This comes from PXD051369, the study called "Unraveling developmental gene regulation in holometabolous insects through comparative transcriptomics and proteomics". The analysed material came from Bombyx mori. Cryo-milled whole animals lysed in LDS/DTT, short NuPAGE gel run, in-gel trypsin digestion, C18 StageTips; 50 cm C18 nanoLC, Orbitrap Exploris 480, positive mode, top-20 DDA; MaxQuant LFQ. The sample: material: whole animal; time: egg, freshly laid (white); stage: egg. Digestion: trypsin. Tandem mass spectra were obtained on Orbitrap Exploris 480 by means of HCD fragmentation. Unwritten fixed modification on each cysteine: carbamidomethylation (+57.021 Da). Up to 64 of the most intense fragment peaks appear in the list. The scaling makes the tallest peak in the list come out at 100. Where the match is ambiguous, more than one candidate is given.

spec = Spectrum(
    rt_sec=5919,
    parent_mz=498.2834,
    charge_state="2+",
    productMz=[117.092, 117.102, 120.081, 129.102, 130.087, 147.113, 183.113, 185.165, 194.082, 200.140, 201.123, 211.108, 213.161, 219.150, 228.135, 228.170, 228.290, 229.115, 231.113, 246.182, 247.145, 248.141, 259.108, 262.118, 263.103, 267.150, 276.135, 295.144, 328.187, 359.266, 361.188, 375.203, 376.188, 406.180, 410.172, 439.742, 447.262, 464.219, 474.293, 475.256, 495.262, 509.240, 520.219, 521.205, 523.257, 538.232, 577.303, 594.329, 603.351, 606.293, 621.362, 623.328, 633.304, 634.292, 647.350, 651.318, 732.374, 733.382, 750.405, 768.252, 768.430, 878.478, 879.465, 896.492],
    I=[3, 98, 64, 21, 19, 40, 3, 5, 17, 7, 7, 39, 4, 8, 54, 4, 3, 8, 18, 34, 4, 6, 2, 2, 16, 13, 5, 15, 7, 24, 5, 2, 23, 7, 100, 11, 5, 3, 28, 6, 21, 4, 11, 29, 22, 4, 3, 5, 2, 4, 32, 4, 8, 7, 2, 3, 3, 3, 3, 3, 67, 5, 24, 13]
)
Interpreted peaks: 410.172 internal-FFD, 768.430 y6, 120.081 imm F, 228.135 b2, 147.113 y1, 211.108 b2-17, 246.182 y2, 621.362 y5, 474.293 y4, 879.465 y7-17, 359.266 y3, 376.188 internal-FDL, 523.257 internal-FFDL, 129.102 y1-18, 130.087 y1-17, 263.103 internal-FD, 295.144 internal-FF, 267.150 internal-FF-28, 896.492 y7, 439.742 y7-18^2, 200.140 a2, 328.187 internal-DLV, 248.141 internal-QF-28, 475.256 internal-FDLV, 878.478 y7-18, 185.165 internal-LV-28, 276.135 internal-QF, 538.232 internal-QFFD, 213.161 internal-LV, 228.170 y2-18, 732.374 b6-18, 375.203 b3, 603.351 y5-18
Hits:
  VQFFDLVK: 0.99
Molecular formula: C49H74N10O12; Precursor error: +3.5 ppm; Intensity explained: 70%; Bonds covered: 7 of 7; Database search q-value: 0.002